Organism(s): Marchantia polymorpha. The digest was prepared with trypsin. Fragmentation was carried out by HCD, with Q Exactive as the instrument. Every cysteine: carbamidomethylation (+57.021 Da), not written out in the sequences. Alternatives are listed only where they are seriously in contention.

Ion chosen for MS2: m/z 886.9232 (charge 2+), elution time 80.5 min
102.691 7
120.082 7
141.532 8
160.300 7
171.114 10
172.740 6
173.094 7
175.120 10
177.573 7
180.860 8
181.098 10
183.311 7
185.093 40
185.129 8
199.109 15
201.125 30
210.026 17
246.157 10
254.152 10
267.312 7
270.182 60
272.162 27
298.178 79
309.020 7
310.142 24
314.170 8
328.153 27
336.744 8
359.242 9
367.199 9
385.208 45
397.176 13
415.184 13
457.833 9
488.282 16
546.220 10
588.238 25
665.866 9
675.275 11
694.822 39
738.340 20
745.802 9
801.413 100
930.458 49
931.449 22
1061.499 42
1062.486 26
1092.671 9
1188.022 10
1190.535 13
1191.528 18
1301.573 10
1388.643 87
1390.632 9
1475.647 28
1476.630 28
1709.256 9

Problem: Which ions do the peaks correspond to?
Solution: 175.12 y1 +R, 246.16 y2 +A, 359.24 y3 +I, 488.28 y4 +E, 801.41 y7 +PSE, 930.46 y8 +E, 1061.50 y9 +M, 1190.54 y10 +E, 1388.64 y12 +PT, 694.82 y12++, 738.34 y13++ +S, 185.09 b2 +[Acetyl]-AA, 298.18 b3 +I, 385.21 b4 +S, 367.20 b4-H2O, 270.18 a3, 171.11 internal PT-CO, 181.10 internal PT-H2O, 185.13 internal AI, 199.11 internal PT, 201.13 internal IS, 254.15 internal AIS-H2O, 272.16 internal AIS, 310.14 internal PTE-H2O, 314.17 internal EIA, 328.15 internal PTE, 415.18 internal SPTE, 588.24 internal PTEME, 1191.53 y10 M+1

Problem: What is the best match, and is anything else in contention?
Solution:
#1 [Acetyl]-AAISPTEMEPSEEIAR: 0.99

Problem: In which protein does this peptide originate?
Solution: ABC transporter domain-containing protein (AXG93_1200s1780, A0A176WM44), residues 2 to 17; number of other genes with the same peptide: 1.